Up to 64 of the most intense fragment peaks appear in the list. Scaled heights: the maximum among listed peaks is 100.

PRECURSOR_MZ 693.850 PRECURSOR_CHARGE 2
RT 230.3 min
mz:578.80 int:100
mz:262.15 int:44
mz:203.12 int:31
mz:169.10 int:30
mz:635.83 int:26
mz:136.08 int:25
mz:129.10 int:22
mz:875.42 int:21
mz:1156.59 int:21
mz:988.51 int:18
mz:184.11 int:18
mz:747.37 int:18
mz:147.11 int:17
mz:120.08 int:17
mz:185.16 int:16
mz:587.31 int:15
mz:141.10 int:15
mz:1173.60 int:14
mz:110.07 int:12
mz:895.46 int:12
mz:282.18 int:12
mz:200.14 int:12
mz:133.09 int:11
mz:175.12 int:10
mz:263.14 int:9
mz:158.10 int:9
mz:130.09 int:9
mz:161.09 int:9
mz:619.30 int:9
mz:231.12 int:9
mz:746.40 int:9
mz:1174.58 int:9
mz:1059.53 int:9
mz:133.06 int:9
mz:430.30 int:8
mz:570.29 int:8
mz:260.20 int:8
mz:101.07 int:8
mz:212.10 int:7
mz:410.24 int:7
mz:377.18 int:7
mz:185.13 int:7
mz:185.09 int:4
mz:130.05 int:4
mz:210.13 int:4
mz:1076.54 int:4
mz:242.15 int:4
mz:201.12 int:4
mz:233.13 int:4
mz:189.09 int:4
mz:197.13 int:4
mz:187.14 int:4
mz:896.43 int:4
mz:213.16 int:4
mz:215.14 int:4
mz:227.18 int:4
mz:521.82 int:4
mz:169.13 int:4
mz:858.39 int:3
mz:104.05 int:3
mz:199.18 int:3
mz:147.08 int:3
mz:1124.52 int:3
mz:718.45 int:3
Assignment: MVPALQQELDSR (strong, 90%)
Modifications: none
Molecular formula: C58H99N17O20S
Monoisotopic mass: 1385.6973 Da
Bonds covered: 8 of 11
Observed mass: 1385.685 Da
Fragment ions: imm Q at 101.07 | imm M at 104.05 | int. PA-CO at 141.10 | int. PA at 169.10 | int. VP-CO at 169.13 | y1 at 175.12 | int. AL at 185.13 | int. VP at 197.13 | a2 at 203.12 | b2 at 231.12 | int. LQ at 242.15 | y2 at 262.15 | int. PAL at 282.18 | y3 at 377.18 | int. PALQ at 410.24 | y10-NH3^2 at 570.29 | y10^2 at 578.80 | y5 at 619.30 | y6 at 747.37 | y7-NH3 at 858.39 | y7 at 875.42 | y9 at 1059.53 | y10 at 1156.59

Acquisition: The sample comes from Homo sapiens. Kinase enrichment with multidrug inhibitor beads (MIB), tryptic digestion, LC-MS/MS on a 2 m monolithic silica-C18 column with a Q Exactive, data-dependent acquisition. Sample conditions: extract: multidrug inhibitor bead kinase enrichment; method: 2 m monolithic silica-C18 column, Q Exactive. The method of fragmentation was HCD.